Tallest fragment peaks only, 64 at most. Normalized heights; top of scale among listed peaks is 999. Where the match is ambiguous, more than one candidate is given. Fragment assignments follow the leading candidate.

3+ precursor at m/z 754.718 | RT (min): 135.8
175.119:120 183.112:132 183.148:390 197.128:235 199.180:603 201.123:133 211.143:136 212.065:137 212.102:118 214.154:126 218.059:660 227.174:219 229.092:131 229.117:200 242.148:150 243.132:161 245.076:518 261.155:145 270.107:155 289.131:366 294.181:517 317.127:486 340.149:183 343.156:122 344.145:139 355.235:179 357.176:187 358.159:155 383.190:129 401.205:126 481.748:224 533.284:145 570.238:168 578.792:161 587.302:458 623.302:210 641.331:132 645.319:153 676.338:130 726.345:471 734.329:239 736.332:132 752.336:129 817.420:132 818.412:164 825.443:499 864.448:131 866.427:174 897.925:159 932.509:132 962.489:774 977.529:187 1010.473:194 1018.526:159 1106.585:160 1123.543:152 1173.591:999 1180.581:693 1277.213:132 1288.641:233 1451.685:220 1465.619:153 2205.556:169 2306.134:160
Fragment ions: 294.181 -> y2+ +FK, 641.331 -> y5+ +FAE, 825.443 -> y7+ +AL, 1173.591 -> y10+ +PNH, 587.302 -> y10++, 1288.641 -> y11+ +D, 1451.685 -> y12+ +Y, 726.345 -> y12++, 897.925 -> y15++ +DEV, 227.174 -> b2+ +LL, 355.235 -> b3+ +Q, 578.792 -> y10-NH3++, 199.180 -> a2+, 340.149 -> int(LDE-H2O), 344.145 -> int(DEV), 357.176 -> int(QLD), 358.159 -> int(LDE), 533.284 -> int(PNHAL)
Leading candidate: LLQLDEVYDPNHALFAEFK
Match probability: 0.99
Formula: C106H156N24O31
Theoretical neutral mass: 2261.1368 Da
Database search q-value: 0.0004
Protein: ARAP1 (MEDL_31738, A0A8S3SJB3)
Position in protein: 737-755
Protein's organism: Mytilus edulis
Order not fixed by the main ion series: D5-V7, P10-H12, A13-L14, F15-E17, F18-K19

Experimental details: Species: Mytilus edulis. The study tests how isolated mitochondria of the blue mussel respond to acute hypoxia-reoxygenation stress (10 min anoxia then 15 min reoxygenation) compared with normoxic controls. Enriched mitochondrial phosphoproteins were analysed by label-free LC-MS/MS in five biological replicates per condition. Sample conditions: material: digestive gland mitochondria; extract: phosphoprotein enrichment; treatment: hypoxia-reoxygenation (10 min anoxia, 15 min reoxygenation). The digestion used trypsin. Spectra from Q Exactive.